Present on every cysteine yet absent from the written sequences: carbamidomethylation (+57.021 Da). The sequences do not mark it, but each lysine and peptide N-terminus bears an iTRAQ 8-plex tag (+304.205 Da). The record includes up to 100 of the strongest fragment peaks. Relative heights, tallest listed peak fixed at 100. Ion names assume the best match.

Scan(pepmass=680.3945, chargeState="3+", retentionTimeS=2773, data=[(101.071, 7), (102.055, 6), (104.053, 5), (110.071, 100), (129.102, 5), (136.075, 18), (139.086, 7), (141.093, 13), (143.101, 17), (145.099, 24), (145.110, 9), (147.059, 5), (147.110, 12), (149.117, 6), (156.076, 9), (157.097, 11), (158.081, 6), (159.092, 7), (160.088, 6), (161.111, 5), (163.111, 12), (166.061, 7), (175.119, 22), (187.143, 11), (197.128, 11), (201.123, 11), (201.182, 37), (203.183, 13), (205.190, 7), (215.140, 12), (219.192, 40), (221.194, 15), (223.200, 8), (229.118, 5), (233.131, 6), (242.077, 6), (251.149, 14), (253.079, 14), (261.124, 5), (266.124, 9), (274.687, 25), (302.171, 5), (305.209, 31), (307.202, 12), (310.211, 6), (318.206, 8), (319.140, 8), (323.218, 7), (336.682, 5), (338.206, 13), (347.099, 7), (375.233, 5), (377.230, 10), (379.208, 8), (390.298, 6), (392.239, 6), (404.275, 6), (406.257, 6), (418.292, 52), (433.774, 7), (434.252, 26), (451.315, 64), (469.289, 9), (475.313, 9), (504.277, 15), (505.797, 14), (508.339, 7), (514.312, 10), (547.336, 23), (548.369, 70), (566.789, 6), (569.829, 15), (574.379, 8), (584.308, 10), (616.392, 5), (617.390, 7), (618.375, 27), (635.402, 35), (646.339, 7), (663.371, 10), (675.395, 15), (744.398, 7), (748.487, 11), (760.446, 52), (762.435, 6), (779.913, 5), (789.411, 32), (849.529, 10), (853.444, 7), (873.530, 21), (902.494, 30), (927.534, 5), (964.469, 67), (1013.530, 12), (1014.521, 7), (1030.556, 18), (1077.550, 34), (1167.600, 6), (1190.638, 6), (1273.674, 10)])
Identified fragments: none
Putative IDs: no confident match

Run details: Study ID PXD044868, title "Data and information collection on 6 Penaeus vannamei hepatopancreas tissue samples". Species sampled: Penaeus vannamei. Protein digestion was performed with trypsin. Acquired on Q Exactive HF.